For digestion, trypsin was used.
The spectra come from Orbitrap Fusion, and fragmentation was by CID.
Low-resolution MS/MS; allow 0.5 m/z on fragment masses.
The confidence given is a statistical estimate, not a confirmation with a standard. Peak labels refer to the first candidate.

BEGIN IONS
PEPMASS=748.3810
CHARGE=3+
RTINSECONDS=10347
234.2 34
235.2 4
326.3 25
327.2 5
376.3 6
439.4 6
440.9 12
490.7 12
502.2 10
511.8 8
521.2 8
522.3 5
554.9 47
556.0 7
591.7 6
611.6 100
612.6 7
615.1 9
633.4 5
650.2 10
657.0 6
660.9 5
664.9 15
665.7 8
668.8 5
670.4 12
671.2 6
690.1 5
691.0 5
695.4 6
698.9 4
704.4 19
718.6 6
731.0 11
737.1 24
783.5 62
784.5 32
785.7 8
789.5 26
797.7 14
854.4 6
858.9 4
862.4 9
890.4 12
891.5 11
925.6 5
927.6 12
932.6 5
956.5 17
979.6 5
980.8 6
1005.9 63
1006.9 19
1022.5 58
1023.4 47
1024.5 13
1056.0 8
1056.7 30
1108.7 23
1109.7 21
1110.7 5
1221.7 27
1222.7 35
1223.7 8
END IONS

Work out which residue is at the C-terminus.
Asparagine, written N.

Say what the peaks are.
234.2 y2; 440.9 b5^2; 521.2 y5; 554.9 b7^2; 611.6 b8^2; 650.2 y6; 670.4 b3; 695.4 b10^2; 783.5 b4; 784.5 b4 13C; 797.7 b12^2; 854.4 y8; 862.4 b13^2; 925.6 y9; 927.6 b14^2; 956.5 b15^2; 979.6 b6; 1005.9 b16^2; 1022.5 y10; 1023.4 y10 13C; 1056.0 b17^2; 1108.7 b7; 1109.7 b7 13C; 1221.7 b8

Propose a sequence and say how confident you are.
[+229.1629]-YYNIPVEIPAGFEMGVTN (secure)

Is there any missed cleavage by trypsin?
Missed sites: 0.

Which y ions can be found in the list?
y2, y5, y6, y8, y9 and y10.